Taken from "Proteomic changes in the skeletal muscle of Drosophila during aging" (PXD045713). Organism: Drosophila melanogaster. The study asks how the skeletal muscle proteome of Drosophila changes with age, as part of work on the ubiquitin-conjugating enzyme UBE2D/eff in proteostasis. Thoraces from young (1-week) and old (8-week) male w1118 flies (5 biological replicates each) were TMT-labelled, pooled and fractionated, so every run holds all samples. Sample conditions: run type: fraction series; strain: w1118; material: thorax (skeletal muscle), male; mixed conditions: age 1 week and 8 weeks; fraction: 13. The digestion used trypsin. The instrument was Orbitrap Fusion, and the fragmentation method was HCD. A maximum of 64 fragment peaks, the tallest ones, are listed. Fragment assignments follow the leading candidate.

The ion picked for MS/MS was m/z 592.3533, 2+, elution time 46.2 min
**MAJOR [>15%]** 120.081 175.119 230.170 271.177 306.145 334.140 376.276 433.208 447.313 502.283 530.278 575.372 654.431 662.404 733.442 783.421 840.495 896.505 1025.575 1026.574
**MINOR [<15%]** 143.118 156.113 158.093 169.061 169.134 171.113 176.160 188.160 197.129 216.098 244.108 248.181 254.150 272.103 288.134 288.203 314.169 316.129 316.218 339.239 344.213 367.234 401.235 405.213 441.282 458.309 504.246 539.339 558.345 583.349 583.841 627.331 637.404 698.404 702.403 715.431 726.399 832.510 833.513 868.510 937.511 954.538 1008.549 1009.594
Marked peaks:
mz,ion
158.093,y1-NH3
175.119,y1
230.170,whole tag
254.150,internal-PVG
271.177,y2-NH3
288.203,y2
316.218,a1
344.213,b1
367.234,internal-PVGI
401.235,b2
441.282,y4-NH3
458.309,y4
502.283,a3
530.278,b3
583.349,precursor-H2O++
583.841,precursor-NH3++
627.331,b4
637.404,y6-NH3
654.431,y6
698.404,a5
726.399,b5
783.421,b6
840.495,y8
868.510,a7
896.505,b7
1009.594,b8
Candidates, best first:
1. [+229.1629]-NGEPVGILR, 99%
Modifications: a TMT 6/10/11-plex tag on the N-terminus
Calculated monoisotopic mass: 1182.6924 Da
Mass error: -0.3 ppm
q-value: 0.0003
Stretches of unproven order: none